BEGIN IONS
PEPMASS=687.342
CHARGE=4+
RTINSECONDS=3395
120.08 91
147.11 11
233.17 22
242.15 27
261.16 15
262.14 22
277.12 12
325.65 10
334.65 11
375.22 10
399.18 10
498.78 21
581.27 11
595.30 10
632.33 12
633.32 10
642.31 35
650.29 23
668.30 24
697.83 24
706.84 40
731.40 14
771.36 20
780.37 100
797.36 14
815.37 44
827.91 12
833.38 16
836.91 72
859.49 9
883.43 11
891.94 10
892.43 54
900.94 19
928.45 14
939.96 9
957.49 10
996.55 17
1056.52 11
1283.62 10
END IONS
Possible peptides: {"GT[Dehydrated]TGTQASFLQLFEGDDHKVEQLDK": "outside chance", "GTTGT[Dehydrated]QASFLQLFEGDDHKVEQLDK": "outside chance", "GTT[Dehydrated]GTQASFLQLFEGDDHKVEQLDK": "outside chance", "GTTGTQAS[Dehydrated]FLQLFEGDDHKVEQLDK": "outside chance"}
The site of the modification is ambiguous.
Protein match: Adenylosuccinate lyase (ADSL, P30566) | Protein positions: 200-224 | Taxon: Homo sapiens | Observed mass: 2745.339 Da
Peaks accounted for (top candidate):
mz,ion
120.08,imm(F)
147.11,y1
233.17,int(FL-28)
242.15,int(LQ)
261.16,int(FL)
262.14,y2
277.12,int(FE)
375.22,y3
498.78,y8^2+
581.27,b7-18
632.33,y5
642.31,y11^2+
668.30,b8-18
697.83,y12-18^2+
706.84,y12^2+
731.40,y6
771.36,y13-18^2+
780.37,y13^2+
815.37,b9-18
827.91,y14-18^2+
833.38,b9
836.91,y14^2+
859.49,y7
891.94,y15-18^2+
892.43,y15-17^2+
900.94,y15^2+
928.45,b10-18
957.49,y16^2+
996.55,y8
1056.52,b11-18
1283.62,y11

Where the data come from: Sample species: Homo sapiens. The digest was prepared with trypsin. Instrument used: Q Exactive. Fragmentation used: HCD.